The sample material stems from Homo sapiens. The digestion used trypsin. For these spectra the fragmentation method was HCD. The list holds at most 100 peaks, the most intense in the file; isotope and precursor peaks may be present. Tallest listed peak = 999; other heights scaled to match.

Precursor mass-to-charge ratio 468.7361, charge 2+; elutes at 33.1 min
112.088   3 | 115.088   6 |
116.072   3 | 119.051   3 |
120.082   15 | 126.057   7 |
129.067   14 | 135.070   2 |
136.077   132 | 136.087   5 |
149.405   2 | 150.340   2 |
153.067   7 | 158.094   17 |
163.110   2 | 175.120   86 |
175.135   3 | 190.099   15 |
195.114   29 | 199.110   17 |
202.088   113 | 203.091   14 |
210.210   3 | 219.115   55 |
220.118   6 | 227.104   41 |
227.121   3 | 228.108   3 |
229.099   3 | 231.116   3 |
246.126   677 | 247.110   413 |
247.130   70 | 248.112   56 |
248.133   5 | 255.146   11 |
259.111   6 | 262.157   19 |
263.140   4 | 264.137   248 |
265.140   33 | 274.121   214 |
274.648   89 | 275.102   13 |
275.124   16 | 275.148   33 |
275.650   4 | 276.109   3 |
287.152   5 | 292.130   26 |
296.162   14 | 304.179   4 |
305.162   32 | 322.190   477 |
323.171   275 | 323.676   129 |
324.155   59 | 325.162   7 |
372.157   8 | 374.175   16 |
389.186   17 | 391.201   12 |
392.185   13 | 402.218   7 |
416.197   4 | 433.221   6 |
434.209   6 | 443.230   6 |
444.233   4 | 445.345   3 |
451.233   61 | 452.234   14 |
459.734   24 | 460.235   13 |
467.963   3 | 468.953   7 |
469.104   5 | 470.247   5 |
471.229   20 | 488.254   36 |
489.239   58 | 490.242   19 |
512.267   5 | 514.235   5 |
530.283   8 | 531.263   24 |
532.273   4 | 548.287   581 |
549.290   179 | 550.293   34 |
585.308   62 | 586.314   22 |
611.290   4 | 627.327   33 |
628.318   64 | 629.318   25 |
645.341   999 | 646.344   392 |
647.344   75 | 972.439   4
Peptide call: QYPPEFR, high, 99%
Modifications: none; Elemental formula: C44H61N11O12; Calculated monoisotopic mass: 935.4501 Da; Intensity explained: 70%; Protein: Tyrosyl-DNA phosphodiesterase 1 (TDP1, Q9NUW8); Residues: 214-220; Observed mass: 935.458 Da
Fragment annotation:
112.088	imm. R-17
120.082	imm. F
136.077	imm. Y
158.094	y1-17
175.120	y1
195.114	int(PP)
199.110	int(PE-28)
227.104	int(PE)
228.108	int(PE) 13C
264.137	a2
265.140	a2 13C
274.121	b2-18
274.648	y4^2+
275.102	b2-17
275.124	b2-18 13C
275.148	y4^2+ 13C
275.650	y4^2+ 13C2
292.130	b2
304.179	y2-18
305.162	y2-17
322.190	y2
323.171	y5^2+
323.676	y5^2+ 13C
372.157	b3-17
374.175	int(PEF)
389.186	b3
433.221	y3-18
434.209	y3-17
451.233	y3
452.234	y3 13C
459.734	p-18^2+
460.235	p-18^2+ 13C
471.229	int(PPEF)
531.263	y4-17
548.287	y4
549.290	y4 13C
550.293	y4 13C2
627.327	y5-18
628.318	y5-17
629.318	y5-17 13C
645.341	y5
646.344	y5 13C
647.344	y5 13C2